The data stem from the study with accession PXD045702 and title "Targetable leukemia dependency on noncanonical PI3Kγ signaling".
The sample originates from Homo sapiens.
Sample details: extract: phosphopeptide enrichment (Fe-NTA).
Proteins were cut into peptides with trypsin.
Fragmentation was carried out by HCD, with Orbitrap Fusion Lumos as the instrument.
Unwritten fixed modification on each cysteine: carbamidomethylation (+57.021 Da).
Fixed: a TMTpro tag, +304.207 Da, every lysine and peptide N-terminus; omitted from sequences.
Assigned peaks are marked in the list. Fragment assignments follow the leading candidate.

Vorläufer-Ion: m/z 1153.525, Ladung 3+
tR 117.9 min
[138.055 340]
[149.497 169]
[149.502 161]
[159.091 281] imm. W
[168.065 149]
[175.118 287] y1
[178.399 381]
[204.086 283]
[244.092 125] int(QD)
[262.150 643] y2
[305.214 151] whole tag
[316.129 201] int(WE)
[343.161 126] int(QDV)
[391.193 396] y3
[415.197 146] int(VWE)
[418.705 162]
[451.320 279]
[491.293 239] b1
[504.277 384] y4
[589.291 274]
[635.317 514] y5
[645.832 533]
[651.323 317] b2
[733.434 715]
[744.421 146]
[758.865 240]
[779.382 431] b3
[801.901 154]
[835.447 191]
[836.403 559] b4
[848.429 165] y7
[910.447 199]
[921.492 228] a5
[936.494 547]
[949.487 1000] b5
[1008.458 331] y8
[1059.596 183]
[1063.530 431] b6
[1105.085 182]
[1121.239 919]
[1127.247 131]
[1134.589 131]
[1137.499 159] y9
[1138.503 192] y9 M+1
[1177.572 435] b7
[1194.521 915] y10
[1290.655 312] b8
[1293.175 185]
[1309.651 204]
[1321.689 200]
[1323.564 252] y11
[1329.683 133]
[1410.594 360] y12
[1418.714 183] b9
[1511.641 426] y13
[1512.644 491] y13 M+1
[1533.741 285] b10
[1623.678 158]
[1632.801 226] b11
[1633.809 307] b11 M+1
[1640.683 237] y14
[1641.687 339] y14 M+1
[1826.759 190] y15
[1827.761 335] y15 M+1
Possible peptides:
* WCQGINNLQDVWETSEGECNVMLESR, 99%
PTMs: only the fixed ones
Backbone bonds with an ion: 24 of 25
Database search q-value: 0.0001
Protein match: Pre-mRNA-processing-splicing factor 8 (PRPF8, Q6P2Q9)
Position in protein: 955-980
Organism: Homo sapiens
Measured neutral mass: 3457.553 Da
Order taken from the database: N20-V21